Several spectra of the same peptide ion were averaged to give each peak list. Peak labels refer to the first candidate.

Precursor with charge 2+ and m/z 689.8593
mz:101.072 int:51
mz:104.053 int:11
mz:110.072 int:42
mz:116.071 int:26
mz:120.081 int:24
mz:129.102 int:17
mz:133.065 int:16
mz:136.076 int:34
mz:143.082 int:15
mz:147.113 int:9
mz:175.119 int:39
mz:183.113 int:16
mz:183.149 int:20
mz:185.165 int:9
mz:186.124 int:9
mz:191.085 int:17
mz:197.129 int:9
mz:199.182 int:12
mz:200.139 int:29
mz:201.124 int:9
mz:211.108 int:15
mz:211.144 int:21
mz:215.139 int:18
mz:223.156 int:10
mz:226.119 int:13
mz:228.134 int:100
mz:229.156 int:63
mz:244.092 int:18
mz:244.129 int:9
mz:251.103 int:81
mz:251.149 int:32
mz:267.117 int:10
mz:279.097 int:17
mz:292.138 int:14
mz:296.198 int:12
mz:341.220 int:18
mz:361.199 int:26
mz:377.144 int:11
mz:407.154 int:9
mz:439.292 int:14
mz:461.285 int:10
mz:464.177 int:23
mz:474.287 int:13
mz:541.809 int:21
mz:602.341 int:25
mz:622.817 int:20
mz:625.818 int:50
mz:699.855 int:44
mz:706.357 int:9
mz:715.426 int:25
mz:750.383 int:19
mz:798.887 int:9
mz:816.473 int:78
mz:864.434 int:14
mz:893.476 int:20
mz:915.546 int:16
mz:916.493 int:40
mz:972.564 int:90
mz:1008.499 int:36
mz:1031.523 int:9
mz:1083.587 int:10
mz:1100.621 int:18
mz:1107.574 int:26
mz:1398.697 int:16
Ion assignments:
- y1 +R, 175.119
- y2 +W, 361.199
- y3 +I, 474.287
- y4 +Q, 602.341
- y5 +L, 715.426
- y6 +T, 816.473
- y7 +V, 915.546
- y8 +G, 972.564
- y9 +Q, 1100.621
- b2 +DY, 279.097
- b3 +Q, 407.154
- b4 +G, 464.177
- y9-17, 1083.587
- y9-18^2, 541.809
- a2, 251.103
- imm Q, 101.072
- imm Y, 136.076
Best hit: DYQGVTLQIWR, probability 0.99
Mods: none; Molecular formula: C63H95N17O18; Theoretical neutral mass: 1377.7041 Da; Share of listed intensity explained: 37%; Backbone bonds with an ion: 9 of 10; Residues the ladder does not order: D1-Y2

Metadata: Sampled organism(s): Escherichia coli. The peptide ions were fragmented by HCD.